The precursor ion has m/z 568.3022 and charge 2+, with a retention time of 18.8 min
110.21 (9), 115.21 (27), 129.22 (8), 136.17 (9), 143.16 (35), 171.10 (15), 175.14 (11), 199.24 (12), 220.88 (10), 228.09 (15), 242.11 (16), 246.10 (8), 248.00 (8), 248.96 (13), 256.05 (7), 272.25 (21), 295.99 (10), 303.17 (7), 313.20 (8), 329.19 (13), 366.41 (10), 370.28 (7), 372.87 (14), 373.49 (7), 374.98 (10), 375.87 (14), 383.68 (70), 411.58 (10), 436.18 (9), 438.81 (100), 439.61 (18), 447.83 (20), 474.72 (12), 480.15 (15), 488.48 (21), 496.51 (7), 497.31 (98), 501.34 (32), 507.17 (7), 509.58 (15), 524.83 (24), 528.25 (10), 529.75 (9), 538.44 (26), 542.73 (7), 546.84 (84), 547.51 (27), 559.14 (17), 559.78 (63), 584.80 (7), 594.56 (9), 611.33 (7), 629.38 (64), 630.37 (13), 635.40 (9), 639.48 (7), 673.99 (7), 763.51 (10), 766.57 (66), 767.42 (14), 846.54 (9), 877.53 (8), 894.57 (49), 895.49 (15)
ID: (carb)-VVQHQQTPR, probability 85%
Elemental formula: C47H78N18O15; Matched intensity: 50%; Cleavages seen: 8 of 8; Residues the ladder does not order: none
Labelled peaks: 110.21 is immonium H, 115.21 is a1, 143.16 is b1, 175.14 is y1, 272.25 is y2, 370.28 is b3, 383.68 is y6^2, 447.83 is y7^2, 497.31 is y8^2, 501.34 is y4, 559.78 is parent-H2O^2, 611.33 is y5-H2O, 629.38 is y5, 630.37 is y5 iso1, 635.40 is b5, 763.51 is b6, 766.57 is y6, 767.42 is y6 iso1, 846.54 is b7-H2O, 877.53 is y7-NH3, 894.57 is y7, 895.49 is y7 iso1

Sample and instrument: Species: Methylorubrum extorquens PA1. Sample details: strain: PA1; material: bacterial cells. The peptides come from proteins digested with trypsin. Measured on Orbitrap Fusion (HCD). Fragment m/z values are accurate only to about 0.5.